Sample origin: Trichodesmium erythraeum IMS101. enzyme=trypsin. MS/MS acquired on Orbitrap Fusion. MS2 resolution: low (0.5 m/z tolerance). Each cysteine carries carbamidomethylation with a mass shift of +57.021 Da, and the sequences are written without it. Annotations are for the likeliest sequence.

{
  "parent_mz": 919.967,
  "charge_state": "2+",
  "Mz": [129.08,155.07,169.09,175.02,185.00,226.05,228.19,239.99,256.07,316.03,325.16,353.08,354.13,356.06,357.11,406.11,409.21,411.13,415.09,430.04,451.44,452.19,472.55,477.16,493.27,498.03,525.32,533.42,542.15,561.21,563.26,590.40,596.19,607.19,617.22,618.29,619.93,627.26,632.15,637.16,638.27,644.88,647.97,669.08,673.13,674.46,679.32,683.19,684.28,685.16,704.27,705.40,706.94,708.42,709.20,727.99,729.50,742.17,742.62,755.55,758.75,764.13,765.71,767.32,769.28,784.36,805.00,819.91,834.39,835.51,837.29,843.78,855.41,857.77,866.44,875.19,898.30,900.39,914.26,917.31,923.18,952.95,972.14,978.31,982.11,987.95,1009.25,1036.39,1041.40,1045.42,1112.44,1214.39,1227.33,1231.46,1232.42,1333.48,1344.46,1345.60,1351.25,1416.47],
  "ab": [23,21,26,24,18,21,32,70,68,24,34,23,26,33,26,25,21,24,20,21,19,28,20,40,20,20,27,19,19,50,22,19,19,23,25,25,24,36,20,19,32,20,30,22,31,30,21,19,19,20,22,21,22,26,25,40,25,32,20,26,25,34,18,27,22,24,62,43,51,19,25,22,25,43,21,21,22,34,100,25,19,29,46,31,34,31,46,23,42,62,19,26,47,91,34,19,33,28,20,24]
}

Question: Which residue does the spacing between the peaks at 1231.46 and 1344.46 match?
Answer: A gap of 113.00 fits leucine or isoleucine (L/I), residue mass 113.08.

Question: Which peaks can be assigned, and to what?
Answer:
y(5) 561.21
y(6) +L 674.46
y(9) +ENQ 1045.42
y(10) +W 1231.46
y(11) +L 1344.46
y(12)++ +A 708.42
b(2) +PG 155.07
b(3) +T 256.07
b(4) +P 353.08
y(1)-H2O 129.08
y(7)-H2O 784.36
b(5)-H2O 406.11
b(6)-H2O 477.16
a(4) 325.16
a(3) or y(2)-H2O 228.19
y(10) isotope 1232.42
y(11) isotope 1345.60

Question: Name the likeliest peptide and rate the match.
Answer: PGTPAALWENQLGEEVK 0.99

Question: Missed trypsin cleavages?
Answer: Missed cleavages: none.